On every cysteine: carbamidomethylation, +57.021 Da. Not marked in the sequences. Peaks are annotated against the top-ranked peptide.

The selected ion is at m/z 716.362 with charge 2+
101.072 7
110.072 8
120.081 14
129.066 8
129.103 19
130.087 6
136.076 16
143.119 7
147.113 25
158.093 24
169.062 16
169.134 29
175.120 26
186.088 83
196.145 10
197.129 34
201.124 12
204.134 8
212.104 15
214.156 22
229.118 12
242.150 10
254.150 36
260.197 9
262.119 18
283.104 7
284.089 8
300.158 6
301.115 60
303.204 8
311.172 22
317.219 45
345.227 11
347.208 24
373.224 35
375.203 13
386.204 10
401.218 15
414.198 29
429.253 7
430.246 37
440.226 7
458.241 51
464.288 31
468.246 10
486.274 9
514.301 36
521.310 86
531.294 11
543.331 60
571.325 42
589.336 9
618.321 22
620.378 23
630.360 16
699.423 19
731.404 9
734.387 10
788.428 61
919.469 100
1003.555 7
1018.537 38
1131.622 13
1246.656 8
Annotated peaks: [(919.469, "y9"), (186.088, "b2"), (788.428, "y8"), (301.115, "b3"), (1018.537, "y10"), (414.198, "b4"), (175.120, "y1"), (158.093, "a2"), (618.321, "y6"), (169.062, "b2-NH3"), (1131.622, "y11"), (345.227, "y3"), (531.294, "y5"), (386.204, "y8-NH3++"), (731.404, "y7"), (284.089, "b3-NH3"), (1246.656, "y12"), (283.104, "b3-H2O"), (300.158, "ADL internal")]
Plausible peptides:
1. NADLVMGLSGEAVR, probable, 90%
PTMs: none
Chemical formula: C59H102N18O21S
Backbone bonds with an ion: 10 of 13
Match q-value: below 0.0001
Protein match: 5-oxoprolinase (NCU04569, V5INS7)
Species: Neurospora crassa
Neutral mass: 1430.709 Da
Residues whose order the peaks leave open: N1-A2, G10-E11, A12-V13

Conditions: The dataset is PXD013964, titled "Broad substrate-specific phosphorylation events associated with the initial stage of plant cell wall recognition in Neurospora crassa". Sample organism: Neurospora crassa. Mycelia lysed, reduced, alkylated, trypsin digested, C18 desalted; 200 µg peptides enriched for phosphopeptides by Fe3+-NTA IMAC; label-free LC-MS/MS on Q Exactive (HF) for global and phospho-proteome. Experimental condition: strain: FGSC 2489; genotype: wild type; medium: Vogel's salts, pre-grown on 2% sucrose; treatment: cellobiose; dose: 0.5%; time: 2 minute. Proteolysis was carried out with trypsin.